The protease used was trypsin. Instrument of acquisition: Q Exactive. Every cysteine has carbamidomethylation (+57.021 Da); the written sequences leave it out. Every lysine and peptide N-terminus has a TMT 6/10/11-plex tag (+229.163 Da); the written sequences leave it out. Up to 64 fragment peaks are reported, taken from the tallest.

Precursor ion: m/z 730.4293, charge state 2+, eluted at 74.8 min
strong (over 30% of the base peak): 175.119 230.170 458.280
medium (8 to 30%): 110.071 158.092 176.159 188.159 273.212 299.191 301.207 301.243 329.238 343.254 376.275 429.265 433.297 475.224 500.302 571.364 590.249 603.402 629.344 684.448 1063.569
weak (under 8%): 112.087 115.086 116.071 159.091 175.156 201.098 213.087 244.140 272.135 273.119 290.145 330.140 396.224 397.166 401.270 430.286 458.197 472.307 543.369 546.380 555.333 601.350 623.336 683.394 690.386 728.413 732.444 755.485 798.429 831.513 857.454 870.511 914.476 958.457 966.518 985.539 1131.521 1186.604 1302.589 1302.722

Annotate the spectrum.
y1	376.275
y2	433.297
y3	546.380
y4	603.402
y5	732.444
y6	831.513
b1	301.207
b2	429.265
b3	500.302
b4	629.344
b5	728.413
b6	857.454
b7	914.476
a1	273.212
a2	401.270
a3	472.307
a4	601.350
cleaved tag	230.170

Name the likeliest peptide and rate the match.
AQAEVEGLGK (0.99)

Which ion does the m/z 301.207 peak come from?
m/z 301.207 is identified as b1, representing the first residue (A), charge 1+.